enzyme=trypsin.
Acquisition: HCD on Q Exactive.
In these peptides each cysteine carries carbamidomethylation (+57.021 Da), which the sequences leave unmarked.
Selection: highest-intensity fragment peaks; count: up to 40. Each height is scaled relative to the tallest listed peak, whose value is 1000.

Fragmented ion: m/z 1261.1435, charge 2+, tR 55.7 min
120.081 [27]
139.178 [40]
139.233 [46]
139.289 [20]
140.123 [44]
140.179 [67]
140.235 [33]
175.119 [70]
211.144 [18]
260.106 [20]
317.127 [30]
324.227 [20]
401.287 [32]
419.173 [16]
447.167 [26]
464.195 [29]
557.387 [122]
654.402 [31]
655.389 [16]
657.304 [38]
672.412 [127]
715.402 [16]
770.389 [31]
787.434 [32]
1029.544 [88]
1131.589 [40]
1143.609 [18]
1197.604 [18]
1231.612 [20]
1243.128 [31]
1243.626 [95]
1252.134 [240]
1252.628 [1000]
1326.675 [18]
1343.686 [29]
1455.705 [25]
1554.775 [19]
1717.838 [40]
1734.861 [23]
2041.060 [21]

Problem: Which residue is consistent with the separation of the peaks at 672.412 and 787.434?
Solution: A gap of 115.022 fits aspartate (D), residue mass 115.027.

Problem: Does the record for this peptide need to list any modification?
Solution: Negative.

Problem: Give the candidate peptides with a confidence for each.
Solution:
  QMGFPLIYVEAEQVEDDRLLR [0.99]

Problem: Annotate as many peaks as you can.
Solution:
m/z 120.081: imm F
m/z 175.119: y1
m/z 211.144: internal PL
m/z 260.106: b2
m/z 317.127: b3
m/z 324.227: internal PLI
m/z 401.287: y3
m/z 447.167: b4-NH3
m/z 464.195: b4
m/z 557.387: y4
m/z 654.402: y5-H2O
m/z 655.389: y5-NH3
m/z 657.304: b6-NH3
m/z 672.412: y5
m/z 715.402: internal PLIYVE
m/z 770.389: b7-NH3
m/z 787.434: y6
m/z 1029.544: y17++
m/z 1131.589: y19++
m/z 1143.609: y9
m/z 1231.612: b11-H2O
m/z 1252.134: parent-H2O++
m/z 1252.628: parent-NH3++
m/z 1343.686: y11
m/z 1455.705: y12-NH3
m/z 1554.775: y13-NH3
m/z 2041.060: y17-NH3

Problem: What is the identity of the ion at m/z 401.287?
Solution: That's y3 at m/z 401.287, in other words the last 3 residues (LLR), charge 1+.